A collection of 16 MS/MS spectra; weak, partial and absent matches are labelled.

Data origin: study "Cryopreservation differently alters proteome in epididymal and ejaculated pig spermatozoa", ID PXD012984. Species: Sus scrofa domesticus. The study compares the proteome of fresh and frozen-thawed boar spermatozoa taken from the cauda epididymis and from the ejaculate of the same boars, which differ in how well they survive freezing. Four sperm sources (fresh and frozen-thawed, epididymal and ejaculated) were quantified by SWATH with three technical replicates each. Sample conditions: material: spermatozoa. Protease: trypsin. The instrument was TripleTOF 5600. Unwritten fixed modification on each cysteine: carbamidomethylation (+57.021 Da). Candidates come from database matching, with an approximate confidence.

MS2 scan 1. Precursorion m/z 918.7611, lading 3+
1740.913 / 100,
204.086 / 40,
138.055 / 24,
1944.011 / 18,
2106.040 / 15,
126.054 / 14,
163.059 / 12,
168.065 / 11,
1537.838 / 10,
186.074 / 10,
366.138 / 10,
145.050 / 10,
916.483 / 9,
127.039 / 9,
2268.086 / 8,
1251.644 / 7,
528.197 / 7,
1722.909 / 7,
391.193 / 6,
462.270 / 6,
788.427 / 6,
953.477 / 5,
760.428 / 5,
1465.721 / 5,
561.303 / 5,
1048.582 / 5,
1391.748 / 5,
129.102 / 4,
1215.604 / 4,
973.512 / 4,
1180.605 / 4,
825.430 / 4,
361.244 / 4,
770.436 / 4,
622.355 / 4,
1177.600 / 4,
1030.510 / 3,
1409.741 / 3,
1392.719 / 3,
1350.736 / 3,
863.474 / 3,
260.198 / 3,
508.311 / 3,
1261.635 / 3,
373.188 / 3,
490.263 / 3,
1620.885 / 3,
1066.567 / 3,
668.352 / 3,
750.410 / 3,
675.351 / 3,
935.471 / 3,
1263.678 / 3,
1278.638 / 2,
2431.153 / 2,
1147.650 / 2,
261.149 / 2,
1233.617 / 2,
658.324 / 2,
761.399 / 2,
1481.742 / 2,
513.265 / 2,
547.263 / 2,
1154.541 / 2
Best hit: KFDVANIQN(+1216.42)FTLK
ID confidence: 0.90
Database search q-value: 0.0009 | Observed mass: 2753.261 Da | Residues the ladder does not order: F2-D3
Interpreted peaks: 129.102 y1-H2O | 138.055 oxonium HexNAc fragment | 168.065 oxonium HexNAc-2H2O | 186.074 oxonium HexNAc-H2O | 204.086 oxonium HexNAc | 260.198 y2 | 361.244 y3 | 366.138 oxonium HexHexNAc | 373.188 b3-H2O | 391.193 b3 | 462.270 a4 | 490.263 b4 | 508.311 y4 | 528.197 oxonium Hex2HexNAc | 561.303 b5 | 622.355 y5 | 658.324 b6-NH3 | 675.351 b6 | 750.410 y6 | 788.427 b7 | 916.483 b8 | 1048.582 y9 | 1147.650 y10 | 1177.600 b10 | 1215.604 Y5^2 | 1261.635 b11-NH3 | 1278.638 b11 | 1391.748 b12 | 1392.719 y12-NH3 | 1409.741 y12 | 1537.838 Y0 | 1740.913 Y1 | 1944.011 Y2 | 2106.040 Y3 | 2268.086 Y4

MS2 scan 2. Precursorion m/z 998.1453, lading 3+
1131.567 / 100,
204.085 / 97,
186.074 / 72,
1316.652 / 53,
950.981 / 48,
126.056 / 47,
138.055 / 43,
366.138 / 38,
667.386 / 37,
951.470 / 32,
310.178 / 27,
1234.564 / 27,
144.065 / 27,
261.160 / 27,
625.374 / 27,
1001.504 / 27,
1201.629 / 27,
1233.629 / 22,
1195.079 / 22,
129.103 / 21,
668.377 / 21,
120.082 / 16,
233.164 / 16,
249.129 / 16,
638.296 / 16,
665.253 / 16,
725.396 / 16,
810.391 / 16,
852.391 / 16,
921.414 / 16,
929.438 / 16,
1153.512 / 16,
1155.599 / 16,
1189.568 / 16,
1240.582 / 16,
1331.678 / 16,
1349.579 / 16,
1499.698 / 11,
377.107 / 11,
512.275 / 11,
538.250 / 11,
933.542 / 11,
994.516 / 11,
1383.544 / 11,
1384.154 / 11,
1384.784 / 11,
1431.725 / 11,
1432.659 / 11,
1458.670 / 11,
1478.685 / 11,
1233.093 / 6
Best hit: FLTPAITSDDKCVFPFIYK + O-linked sugar of composition HexNAc2Hex2 (+730.264 Da) (site open)
ID confidence: 0.90
Observed mass: 2991.414 Da
Interpreted peaks: 120.082 immonium F | 129.103 y1-H2O | 138.055 oxonium HexNAc fragment | 144.065 oxonium HexNAc fragment | 186.074 oxonium HexNAc-H2O | 204.085 oxonium HexNAc | 233.164 a2 | 261.160 b2 | 310.178 y2 | 366.138 oxonium HexHexNAc | 625.374 b6-H2O | 667.386 y5 | 810.391 y13^2 | 950.981 y16^2 | 1001.504 y17^2 | 1131.567 Y0^2 | 1201.629 y9 | 1316.652 y10 | 1431.725 y11

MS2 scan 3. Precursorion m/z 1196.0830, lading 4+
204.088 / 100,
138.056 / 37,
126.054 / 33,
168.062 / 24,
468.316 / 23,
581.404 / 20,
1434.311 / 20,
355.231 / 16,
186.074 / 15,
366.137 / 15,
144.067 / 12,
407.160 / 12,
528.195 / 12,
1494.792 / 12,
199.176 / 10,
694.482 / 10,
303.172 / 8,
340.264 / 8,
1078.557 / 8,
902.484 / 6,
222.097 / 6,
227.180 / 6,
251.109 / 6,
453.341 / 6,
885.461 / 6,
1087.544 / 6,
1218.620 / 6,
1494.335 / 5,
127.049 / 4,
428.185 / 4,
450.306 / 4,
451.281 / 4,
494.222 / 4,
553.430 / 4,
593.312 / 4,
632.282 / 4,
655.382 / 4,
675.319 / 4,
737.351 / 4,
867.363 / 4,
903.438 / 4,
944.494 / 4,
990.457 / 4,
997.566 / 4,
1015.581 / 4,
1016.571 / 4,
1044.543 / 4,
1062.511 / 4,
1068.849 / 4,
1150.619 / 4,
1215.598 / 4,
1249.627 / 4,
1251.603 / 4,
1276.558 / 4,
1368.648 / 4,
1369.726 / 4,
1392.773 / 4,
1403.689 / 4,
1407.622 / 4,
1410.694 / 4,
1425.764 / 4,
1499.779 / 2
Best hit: IILQILPLNLTCGKEYLEVRDQR with an N-glycan of about 1997 Da, composition not settled
ID confidence: 0.90
Observed mass: 4780.303 Da
Interpreted peaks: 138.056 oxonium HexNAc fragment | 144.067 oxonium HexNAc fragment | 168.062 oxonium HexNAc-2H2O | 186.074 oxonium HexNAc-H2O | 204.088 oxonium HexNAc | 303.172 y2 | 340.264 b3 | 355.231 int. ILQ | 366.137 oxonium HexHexNAc | 450.306 b4-H2O | 468.316 b4 | 528.195 oxonium Hex2HexNAc | 581.404 b5 | 694.482 b6 | 1078.557 y8 | 1150.619 y19-NH3^2 | 1392.773 Y0^2 | 1494.335 Y1^2

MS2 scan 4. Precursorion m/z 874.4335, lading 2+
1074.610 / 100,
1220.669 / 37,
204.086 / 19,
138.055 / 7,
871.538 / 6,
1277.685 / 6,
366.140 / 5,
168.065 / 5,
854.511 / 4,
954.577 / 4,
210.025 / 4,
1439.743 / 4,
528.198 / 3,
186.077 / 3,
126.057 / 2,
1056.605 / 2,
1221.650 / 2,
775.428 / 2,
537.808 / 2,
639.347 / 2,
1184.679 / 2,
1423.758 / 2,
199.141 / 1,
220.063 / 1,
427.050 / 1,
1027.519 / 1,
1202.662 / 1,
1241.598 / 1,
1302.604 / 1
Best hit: no peptide assigned
Observed mass: 1746.852 Da

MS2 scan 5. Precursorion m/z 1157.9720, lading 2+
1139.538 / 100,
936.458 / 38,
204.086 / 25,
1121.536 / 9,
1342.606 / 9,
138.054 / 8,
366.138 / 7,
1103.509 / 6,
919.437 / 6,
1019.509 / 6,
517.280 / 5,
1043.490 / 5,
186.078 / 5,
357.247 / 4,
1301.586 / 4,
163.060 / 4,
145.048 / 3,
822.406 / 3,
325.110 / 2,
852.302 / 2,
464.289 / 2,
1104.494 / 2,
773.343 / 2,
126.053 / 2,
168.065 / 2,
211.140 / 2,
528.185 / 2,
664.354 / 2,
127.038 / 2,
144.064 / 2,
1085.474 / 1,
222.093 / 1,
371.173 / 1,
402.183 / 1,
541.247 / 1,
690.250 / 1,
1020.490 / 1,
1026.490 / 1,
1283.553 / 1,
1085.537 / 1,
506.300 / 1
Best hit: N(+1378.48)GTFCPLK
ID confidence: 0.90
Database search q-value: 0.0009 | Observed mass: 2313.929 Da | Residues the ladder does not order: G2-T3, P6-K8
Interpreted peaks: 138.054 oxonium HexNAc fragment | 144.064 oxonium HexNAc fragment | 168.065 oxonium HexNAc-2H2O | 186.078 oxonium HexNAc-H2O | 204.086 oxonium HexNAc | 357.247 y3 | 366.138 oxonium HexHexNAc | 371.173 int. CPL | 402.183 b4-H2O | 517.280 y4 | 528.185 oxonium Hex2HexNAc | 664.354 y5 | 773.343 b7-NH3 | 822.406 y7 | 936.458 Y0 | 1139.538 Y1 | 1342.606 Y2

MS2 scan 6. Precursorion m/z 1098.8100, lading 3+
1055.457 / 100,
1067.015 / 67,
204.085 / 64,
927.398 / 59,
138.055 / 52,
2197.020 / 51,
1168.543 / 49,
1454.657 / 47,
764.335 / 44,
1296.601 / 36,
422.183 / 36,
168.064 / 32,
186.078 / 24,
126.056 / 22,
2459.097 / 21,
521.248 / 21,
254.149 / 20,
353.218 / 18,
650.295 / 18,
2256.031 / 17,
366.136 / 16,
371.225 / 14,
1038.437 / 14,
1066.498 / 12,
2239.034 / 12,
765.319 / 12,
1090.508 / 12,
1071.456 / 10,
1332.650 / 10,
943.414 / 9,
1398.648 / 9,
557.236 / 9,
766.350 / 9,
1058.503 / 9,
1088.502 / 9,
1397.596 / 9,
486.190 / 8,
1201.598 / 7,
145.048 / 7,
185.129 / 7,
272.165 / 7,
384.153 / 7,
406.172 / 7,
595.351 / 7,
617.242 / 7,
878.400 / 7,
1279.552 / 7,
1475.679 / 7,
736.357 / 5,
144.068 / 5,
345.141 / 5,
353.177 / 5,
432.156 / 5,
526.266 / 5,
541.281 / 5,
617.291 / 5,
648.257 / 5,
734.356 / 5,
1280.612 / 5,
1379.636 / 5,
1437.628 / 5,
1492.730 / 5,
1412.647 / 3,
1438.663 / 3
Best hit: ALSVMGENGTQIQYNEVCSR carrying about 1038 Da of N-glycan of unsettled composition
ID confidence: 0.90
Observed mass: 3293.408 Da
Interpreted peaks: 138.055 oxonium HexNAc fragment | 144.068 oxonium HexNAc fragment | 168.064 oxonium HexNAc-2H2O | 185.129 b2 | 186.078 oxonium HexNAc-H2O | 204.085 oxonium HexNAc | 254.149 b3-H2O | 272.165 b3 | 353.218 b4-H2O | 366.136 oxonium HexHexNAc | 371.225 b4 | 406.172 int. QYN | 422.183 y3 | 432.156 int. MGEN | 521.248 y4 | 541.281 b6-H2O | 650.295 y5 | 764.335 y6 | 927.398 y7 | 943.414 y16^2 | 1038.437 y8-NH3 | 1055.457 y8 | 1088.502 b11 | 1168.543 y9 | 1201.598 b12 | 1296.601 y10 | 1379.636 y11-H2O | 1412.647 Y3^2 | 1437.628 y12-NH3 | 1454.657 y12 | 1475.679 b14-NH3 | 1492.730 b14 | 2256.031 Y0 | 2459.097 Y1

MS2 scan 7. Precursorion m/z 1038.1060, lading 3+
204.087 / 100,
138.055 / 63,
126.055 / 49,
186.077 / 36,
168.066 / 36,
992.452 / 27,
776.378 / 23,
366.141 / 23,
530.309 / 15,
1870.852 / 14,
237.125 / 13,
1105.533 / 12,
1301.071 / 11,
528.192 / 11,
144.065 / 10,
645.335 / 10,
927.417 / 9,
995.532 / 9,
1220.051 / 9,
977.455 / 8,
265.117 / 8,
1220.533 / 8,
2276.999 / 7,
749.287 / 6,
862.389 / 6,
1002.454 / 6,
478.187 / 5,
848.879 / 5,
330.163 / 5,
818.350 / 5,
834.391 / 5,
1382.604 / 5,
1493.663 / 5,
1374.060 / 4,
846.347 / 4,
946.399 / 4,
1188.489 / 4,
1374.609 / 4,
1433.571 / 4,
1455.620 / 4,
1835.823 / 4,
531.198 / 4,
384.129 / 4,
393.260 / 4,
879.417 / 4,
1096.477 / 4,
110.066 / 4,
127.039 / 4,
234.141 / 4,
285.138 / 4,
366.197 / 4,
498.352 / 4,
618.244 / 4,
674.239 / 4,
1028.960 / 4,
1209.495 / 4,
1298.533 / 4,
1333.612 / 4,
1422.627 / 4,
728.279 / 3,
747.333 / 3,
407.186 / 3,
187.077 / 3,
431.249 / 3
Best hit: TYLCNNLTDMDHFVK plus an N-glycan near 1241 Da; its composition is open
ID confidence: 0.90
Observed mass: 3111.296 Da
Interpreted peaks: 138.055 oxonium HexNAc fragment | 144.065 oxonium HexNAc fragment | 168.066 oxonium HexNAc-2H2O | 186.077 oxonium HexNAc-H2O | 204.087 oxonium HexNAc | 237.125 a2 | 265.117 b2 | 366.141 oxonium HexHexNAc | 528.192 oxonium Hex2HexNAc | 530.309 y4 | 645.335 y5 | 747.333 y12^2 | 749.287 b6-NH3 | 776.378 y6 | 862.389 b7-NH3 | 879.417 b7 | 992.452 y8 | 1105.533 y9 | 1209.495 b10-NH3 | 1220.051 Y3^2 | 1301.071 Y4^2 | 1333.612 y11 | 1493.663 y12 | 1870.852 Y0 | 2276.999 Y2

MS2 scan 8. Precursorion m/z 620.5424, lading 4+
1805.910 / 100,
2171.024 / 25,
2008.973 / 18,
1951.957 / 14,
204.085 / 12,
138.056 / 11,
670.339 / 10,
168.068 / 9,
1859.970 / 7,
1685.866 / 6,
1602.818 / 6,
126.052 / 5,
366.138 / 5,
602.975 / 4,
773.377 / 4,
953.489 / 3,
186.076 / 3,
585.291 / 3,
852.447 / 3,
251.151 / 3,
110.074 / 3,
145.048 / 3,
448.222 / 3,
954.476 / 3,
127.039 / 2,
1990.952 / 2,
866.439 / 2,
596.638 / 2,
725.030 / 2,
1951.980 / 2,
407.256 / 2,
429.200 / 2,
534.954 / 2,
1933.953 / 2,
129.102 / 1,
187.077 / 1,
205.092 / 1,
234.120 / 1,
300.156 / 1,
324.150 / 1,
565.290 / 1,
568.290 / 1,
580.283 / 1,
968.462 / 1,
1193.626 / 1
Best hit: IHRN(+876.32)ETGPLHWSR
ID confidence: 0.90
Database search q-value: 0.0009 | Observed mass: 2478.140 Da | Residues the ladder does not order: I1-H2, N4-E5, G7-L9, W11-R13
Interpreted peaks: 110.074 immonium H | 138.056 oxonium HexNAc fragment | 168.068 oxonium HexNAc-2H2O | 186.076 oxonium HexNAc-H2O | 204.085 oxonium HexNAc | 251.151 b2 | 366.138 oxonium HexHexNAc | 407.256 b3 | 448.222 y3 | 534.954 Y0^3 | 585.291 y4 | 670.339 Y2^3 | 852.447 y7 | 953.489 y8 | 1602.818 Y0 | 1805.910 Y1 | 1951.957 Y1+Fuc | 2008.973 Y2 | 2171.024 Y3

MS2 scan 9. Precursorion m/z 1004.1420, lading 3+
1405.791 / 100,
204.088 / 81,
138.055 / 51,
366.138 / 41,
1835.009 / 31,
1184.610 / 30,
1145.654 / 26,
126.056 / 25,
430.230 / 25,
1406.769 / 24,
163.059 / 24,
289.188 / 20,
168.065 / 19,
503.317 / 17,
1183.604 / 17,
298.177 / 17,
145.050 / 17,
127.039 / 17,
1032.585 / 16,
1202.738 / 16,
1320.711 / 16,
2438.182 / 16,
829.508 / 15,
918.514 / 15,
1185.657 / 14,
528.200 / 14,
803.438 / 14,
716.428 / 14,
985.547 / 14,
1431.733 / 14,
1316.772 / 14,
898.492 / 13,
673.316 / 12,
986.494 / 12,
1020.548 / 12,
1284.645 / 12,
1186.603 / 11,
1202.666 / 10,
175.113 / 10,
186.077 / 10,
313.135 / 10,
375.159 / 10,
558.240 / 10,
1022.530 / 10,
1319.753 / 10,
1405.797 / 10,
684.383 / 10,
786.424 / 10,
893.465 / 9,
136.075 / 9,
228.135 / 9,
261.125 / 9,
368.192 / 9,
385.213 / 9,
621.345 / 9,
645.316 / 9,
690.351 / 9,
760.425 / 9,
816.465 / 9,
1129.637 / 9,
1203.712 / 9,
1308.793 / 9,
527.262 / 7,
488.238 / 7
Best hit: TTLNPYLIN(+1378.48)VTLAAK
ID confidence: 0.90
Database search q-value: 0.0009 | Observed mass: 3009.404 Da | Residues the ladder does not order: T1-L3, P5-Y6, N9-V10, T11-L12, A13-K15
Interpreted peaks: 136.075 immonium Y | 138.055 oxonium HexNAc fragment | 168.065 oxonium HexNAc-2H2O | 186.077 oxonium HexNAc-H2O | 204.088 oxonium HexNAc | 228.135 int. LN | 261.125 int. PY | 289.188 y3 | 298.177 b3-H2O | 366.138 oxonium HexHexNAc | 430.230 b4 | 503.317 y5 | 528.200 oxonium Hex2HexNAc | 673.316 b6-NH3 | 690.351 b6 | 716.428 y7 | 803.438 b7 | 816.465 Y0^2 | 829.508 y8 | 898.492 b8-H2O | 1129.637 b10 | 1202.738 y11 | 1316.772 y12 | 1835.009 Y1

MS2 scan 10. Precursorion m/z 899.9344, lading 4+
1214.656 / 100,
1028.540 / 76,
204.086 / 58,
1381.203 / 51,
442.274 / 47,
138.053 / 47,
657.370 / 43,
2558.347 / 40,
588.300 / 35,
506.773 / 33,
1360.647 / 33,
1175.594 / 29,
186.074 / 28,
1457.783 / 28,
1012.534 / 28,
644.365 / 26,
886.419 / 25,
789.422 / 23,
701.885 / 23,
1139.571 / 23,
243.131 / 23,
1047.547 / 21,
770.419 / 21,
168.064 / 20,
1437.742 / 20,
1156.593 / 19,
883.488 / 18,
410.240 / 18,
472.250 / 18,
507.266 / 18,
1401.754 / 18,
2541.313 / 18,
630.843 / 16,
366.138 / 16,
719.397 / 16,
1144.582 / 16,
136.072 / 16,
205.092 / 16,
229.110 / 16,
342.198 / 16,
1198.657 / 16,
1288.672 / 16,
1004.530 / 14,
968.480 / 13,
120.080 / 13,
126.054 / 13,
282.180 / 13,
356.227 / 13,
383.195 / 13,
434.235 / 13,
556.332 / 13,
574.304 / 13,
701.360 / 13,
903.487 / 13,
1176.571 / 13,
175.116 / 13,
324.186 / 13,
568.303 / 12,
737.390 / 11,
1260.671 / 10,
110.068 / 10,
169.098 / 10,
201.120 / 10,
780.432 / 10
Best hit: FDRHTLLEYLLSEGNLSQPAVR, glycosylated (about 1038 Da of glycan, composition uncertain)
ID confidence: 0.90
Observed mass: 3595.708 Da
Interpreted peaks: 120.080 immonium F | 138.053 oxonium HexNAc fragment | 168.064 oxonium HexNAc-2H2O | 169.098 int. PA | 175.116 y1 | 186.074 oxonium HexNAc-H2O | 204.086 oxonium HexNAc | 366.138 oxonium HexHexNAc | 434.235 y8-NH3^2 | 442.274 y4 | 506.773 b8^2 | 588.300 b9^2 | 657.370 y6 | 883.488 b7 | 886.419 b15-NH3^2 | 1012.534 b8 | 1139.571 y11-H2O | 1175.594 b9 | 1288.672 b10 | 1381.203 Y1^2 | 1401.754 b11 | 2558.347 Y0

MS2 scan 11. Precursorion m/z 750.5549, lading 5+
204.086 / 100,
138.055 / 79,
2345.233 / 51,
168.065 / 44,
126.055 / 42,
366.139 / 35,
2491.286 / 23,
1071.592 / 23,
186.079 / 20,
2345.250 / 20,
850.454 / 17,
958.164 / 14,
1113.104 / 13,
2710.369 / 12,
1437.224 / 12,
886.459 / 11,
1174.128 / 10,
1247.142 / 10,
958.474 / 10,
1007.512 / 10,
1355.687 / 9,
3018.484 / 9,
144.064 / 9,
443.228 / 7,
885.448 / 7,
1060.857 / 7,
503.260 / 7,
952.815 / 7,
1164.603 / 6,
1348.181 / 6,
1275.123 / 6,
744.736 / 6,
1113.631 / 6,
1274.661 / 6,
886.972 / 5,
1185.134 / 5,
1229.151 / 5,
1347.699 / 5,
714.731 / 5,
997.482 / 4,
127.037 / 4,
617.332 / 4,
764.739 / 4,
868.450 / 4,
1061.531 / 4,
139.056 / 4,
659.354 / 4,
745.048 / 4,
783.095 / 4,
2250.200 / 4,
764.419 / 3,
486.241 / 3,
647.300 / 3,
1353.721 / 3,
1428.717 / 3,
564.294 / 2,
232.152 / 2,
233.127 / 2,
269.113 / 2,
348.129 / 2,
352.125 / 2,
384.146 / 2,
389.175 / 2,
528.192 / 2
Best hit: KKN(+1606.59)TSTELIIEPERPSSGR
ID confidence: 0.90
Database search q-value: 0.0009 | Observed mass: 3747.738 Da | Residues the ladder does not order: K2-N3, T4-E7, I10-E11, P12-E13, P15-R19
Interpreted peaks: 138.055 oxonium HexNAc fragment | 144.064 oxonium HexNAc fragment | 168.065 oxonium HexNAc-2H2O | 186.079 oxonium HexNAc-H2O | 204.086 oxonium HexNAc | 366.139 oxonium HexHexNAc | 389.175 y4-NH3 | 443.228 y8^2 | 503.260 y5 | 528.192 oxonium Hex2HexNAc | 564.294 y10^2 | 659.354 y6 | 714.731 Y0^3 | 885.448 y8 | 886.459 y16^2 | 997.482 y9-NH3 | 1007.512 y18^2 | 1071.592 Y0^2 | 1274.661 Y2^2 | 1347.699 Y2+Fuc^2 | 1353.721 y12 | 1355.687 Y3^2 | 2345.233 Y1 | 2491.286 Y1+Fuc | 2710.369 Y3

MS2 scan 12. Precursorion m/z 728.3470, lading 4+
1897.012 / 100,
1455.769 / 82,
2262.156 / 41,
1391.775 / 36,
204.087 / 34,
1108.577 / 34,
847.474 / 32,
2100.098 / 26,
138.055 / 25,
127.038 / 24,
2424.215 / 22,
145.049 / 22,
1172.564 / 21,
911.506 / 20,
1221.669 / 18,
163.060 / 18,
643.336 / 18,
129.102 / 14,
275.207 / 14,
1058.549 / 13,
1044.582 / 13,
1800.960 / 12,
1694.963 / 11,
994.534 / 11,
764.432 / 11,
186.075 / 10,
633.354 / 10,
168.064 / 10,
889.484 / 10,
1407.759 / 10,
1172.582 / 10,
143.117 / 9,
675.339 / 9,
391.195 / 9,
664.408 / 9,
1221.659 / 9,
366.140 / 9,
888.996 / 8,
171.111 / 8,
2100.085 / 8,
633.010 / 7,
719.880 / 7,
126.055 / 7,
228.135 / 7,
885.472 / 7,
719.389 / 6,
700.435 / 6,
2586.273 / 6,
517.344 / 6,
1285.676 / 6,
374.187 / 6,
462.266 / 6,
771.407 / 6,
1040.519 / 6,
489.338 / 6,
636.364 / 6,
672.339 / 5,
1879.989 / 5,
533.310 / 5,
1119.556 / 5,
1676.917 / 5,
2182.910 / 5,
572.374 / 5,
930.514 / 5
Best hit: KFDVANIQN(+1216.42)FTLKR
ID confidence: 0.90
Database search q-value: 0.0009 | Observed mass: 2909.359 Da | Residues the ladder does not order: K1-D3, V4-N6, I7-N9, T11-R14
Interpreted peaks: 138.055 oxonium HexNAc fragment | 168.064 oxonium HexNAc-2H2O | 186.075 oxonium HexNAc-H2O | 204.087 oxonium HexNAc | 366.140 oxonium HexHexNAc | 391.195 b3 | 517.344 y4 | 633.010 Y1^3 | 664.408 y5 | 675.339 b6 | 771.407 b7-NH3 | 847.474 Y0^2 | 889.484 y7-NH3 | 1897.012 Y1 | 2100.098 Y2 | 2262.156 Y3 | 2424.215 Y4 | 2586.273 Y5

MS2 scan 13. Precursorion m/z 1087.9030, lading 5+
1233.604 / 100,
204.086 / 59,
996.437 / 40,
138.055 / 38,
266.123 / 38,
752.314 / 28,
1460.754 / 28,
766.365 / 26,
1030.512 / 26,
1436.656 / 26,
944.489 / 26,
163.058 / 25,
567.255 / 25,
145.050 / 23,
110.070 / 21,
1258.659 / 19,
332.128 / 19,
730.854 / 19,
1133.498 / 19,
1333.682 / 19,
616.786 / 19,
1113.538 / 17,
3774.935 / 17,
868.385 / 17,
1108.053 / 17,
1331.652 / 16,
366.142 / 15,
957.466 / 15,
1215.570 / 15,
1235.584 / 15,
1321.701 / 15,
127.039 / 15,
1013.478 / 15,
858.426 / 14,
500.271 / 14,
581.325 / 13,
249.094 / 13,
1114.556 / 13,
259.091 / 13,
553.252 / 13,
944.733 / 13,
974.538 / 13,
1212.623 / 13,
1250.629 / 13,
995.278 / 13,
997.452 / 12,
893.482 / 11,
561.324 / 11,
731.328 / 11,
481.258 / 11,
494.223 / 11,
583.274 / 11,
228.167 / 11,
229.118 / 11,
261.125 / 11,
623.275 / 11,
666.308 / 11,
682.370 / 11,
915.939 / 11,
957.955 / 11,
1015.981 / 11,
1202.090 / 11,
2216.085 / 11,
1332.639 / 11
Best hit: HQVEEEPFHVVEALADTVLAVKVPEN(+1864.63)ETTALR
ID confidence: 0.90
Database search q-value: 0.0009 | Observed mass: 5434.479 Da | Residues the ladder does not order: H1-Q2, V3-E5, P7-F8, L14-A15, T17-V18, L19-A20, V21-V23, P24-R32
Interpreted peaks: 110.070 immonium H | 138.055 oxonium HexNAc fragment | 204.086 oxonium HexNAc | 229.118 int. VE | 249.094 b2-NH3 | 259.091 int. EE | 266.123 b2 | 366.142 oxonium HexHexNAc | 481.258 int. PFHV | 567.255 b9^2 | 616.786 b10^2 | 623.275 b5 | 730.854 b12^2 | 752.314 b6 | 766.365 b13^2 | 858.426 b15^2 | 893.482 Y0^4 | 915.939 b16^2 | 957.466 b17-H2O^2 | 957.955 b17-NH3^2 | 996.437 b8 | 1013.478 y9-NH3 | 1015.981 b18^2 | 1030.512 y9 | 1108.053 b20^2 | 1133.498 b9 | 1212.623 b22-H2O^2 | 1258.659 Y1^3 | 1331.652 b11

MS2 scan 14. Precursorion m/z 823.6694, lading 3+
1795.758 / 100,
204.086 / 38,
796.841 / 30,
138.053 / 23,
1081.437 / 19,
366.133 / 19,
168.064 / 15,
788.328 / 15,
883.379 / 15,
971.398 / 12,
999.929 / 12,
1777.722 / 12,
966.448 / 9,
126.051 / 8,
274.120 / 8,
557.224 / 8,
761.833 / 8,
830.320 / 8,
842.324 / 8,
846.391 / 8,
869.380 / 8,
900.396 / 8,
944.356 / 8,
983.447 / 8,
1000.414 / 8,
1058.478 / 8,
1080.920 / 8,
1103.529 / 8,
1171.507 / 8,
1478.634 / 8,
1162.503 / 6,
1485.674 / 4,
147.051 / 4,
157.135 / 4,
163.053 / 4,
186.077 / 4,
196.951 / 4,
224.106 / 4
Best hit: LCTCSAHNN(+876.32)ISCR
ID confidence: 0.90
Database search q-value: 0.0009 | Observed mass: 2467.986 Da | Residues the ladder does not order: L1-C2, T3-C4, S5-A6, N9-I10, S11-R13
Interpreted peaks: 138.053 oxonium HexNAc fragment | 168.064 oxonium HexNAc-2H2O | 186.077 oxonium HexNAc-H2O | 204.086 oxonium HexNAc | 274.120 b2 | 366.133 oxonium HexHexNAc | 796.841 Y0^2 | 830.320 b7 | 883.379 y7-NH3 | 900.396 y7 | 944.356 b8 | 971.398 Y1+Fuc^2 | 999.929 Y2^2 | 1058.478 y9 | 1171.507 b10 | 1795.758 Y1

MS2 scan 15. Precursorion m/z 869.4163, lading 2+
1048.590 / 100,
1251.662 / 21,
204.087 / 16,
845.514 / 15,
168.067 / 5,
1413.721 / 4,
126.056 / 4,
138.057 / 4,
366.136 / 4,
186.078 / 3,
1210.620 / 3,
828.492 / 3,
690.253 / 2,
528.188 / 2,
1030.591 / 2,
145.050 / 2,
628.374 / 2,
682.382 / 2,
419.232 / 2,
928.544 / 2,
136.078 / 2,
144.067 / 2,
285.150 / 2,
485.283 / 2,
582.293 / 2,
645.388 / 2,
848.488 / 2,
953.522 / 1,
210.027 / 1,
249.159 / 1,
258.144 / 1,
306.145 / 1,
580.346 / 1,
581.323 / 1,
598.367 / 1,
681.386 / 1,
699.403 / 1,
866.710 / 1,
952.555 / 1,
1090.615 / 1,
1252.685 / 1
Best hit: SLGLN(+892.32)LTK
ID confidence: 0.90
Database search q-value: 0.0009 | Observed mass: 1736.818 Da | Residues the ladder does not order: S1-L2, L4-L6
Interpreted peaks: 138.057 oxonium HexNAc fragment | 144.067 oxonium HexNAc fragment | 168.067 oxonium HexNAc-2H2O | 186.078 oxonium HexNAc-H2O | 204.087 oxonium HexNAc | 258.144 b3 | 366.136 oxonium HexHexNAc | 528.188 oxonium Hex2HexNAc | 580.346 b6-H2O | 581.323 b6-NH3 | 598.367 b6 | 628.374 y6-NH3 | 645.388 y6 | 681.386 b7-H2O | 682.382 b7-NH3 | 699.403 b7 | 845.514 Y0 | 1048.590 Y1 | 1251.662 Y2 | 1413.721 Y3

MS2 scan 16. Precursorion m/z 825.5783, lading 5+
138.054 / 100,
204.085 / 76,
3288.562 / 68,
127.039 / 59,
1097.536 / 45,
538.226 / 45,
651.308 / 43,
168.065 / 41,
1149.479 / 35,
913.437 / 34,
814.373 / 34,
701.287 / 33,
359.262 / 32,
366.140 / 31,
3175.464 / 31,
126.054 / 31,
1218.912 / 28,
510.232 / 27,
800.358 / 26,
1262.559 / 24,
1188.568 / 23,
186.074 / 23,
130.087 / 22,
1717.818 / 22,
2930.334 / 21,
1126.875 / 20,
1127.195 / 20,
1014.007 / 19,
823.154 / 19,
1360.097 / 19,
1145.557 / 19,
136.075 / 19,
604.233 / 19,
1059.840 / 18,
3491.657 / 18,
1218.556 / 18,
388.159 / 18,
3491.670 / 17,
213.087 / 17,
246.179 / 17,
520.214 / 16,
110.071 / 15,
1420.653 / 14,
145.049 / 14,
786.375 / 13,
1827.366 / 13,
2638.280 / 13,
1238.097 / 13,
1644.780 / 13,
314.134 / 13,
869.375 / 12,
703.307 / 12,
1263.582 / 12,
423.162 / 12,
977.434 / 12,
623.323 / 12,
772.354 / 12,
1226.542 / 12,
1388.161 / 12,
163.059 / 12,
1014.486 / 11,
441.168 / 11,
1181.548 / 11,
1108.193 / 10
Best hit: IPDTSHYVSFDGSYHAVRGN(+1038.38)CTYVLVK
ID confidence: 0.90
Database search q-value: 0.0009 | Observed mass: 4122.855 Da | Residues the ladder does not order: I1-H6, S9-D11, G12-V24, V26-K27
Interpreted peaks: 110.071 immonium H | 130.087 y1-NH3 | 136.075 immonium Y | 138.054 oxonium HexNAc fragment | 168.065 oxonium HexNAc-2H2O | 186.074 oxonium HexNAc-H2O | 204.085 oxonium HexNAc | 213.087 int. PD | 246.179 y2 | 314.134 int. PDT | 359.262 y3 | 366.140 oxonium HexHexNAc | 388.159 int. SHY | 441.168 int. DTSH | 538.226 int. PDTSH | 651.308 b6 | 701.287 int. PDTSHY | 786.375 a7 | 814.373 b7 | 913.437 b8 | 1145.557 Y1+Fuc^3 | 1218.556 Y3^3 | 1262.559 b11 | 1420.653 b25^2 | 1644.780 Y1^2 | 1717.818 Y1+Fuc^2 | 1827.366 Y3^2 | 3288.562 Y1 | 3491.657 Y2